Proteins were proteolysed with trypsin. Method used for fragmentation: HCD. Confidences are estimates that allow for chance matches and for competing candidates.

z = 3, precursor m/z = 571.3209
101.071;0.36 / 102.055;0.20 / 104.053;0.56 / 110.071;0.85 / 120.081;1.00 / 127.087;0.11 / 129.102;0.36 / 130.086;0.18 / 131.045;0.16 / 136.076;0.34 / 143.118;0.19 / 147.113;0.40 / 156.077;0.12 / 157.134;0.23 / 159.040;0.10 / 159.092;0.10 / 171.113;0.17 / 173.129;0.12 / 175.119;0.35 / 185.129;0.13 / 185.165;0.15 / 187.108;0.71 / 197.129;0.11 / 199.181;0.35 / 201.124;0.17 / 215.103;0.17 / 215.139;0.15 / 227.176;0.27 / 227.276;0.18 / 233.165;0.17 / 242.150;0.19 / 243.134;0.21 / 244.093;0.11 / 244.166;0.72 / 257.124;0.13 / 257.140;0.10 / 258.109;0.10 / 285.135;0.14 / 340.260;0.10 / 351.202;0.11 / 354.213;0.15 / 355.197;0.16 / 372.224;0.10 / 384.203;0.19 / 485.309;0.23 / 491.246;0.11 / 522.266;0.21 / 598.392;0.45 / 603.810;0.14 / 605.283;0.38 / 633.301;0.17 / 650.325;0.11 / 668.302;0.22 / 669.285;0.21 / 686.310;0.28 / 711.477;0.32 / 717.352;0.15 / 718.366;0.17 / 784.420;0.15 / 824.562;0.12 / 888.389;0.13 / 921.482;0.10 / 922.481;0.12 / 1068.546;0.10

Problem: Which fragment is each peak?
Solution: 101.07 a1; 104.05 immonium M; 129.10 y1-H2O; 130.09 y1-NH3; 147.11 y1; 244.17 y2; 257.12 b2; 340.26 internal LIL; 354.21 y3-H2O; 355.20 y3-NH3; 372.22 y3; 485.31 y4; 598.39 y5; 668.30 b6-H2O; 669.29 b6-NH3; 686.31 b6; 711.48 y6; 824.56 y7; 888.39 b8

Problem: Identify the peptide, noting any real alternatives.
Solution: QQLSNDMALILLQPK (near certain)

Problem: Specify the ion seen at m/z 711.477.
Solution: m/z 711.477 is labelled y6, which refers to the last 6 residues (ILLQPK), charge 1+.

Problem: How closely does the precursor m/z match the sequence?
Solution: The expected m/z is 571.3186, making the error +4.1 ppm.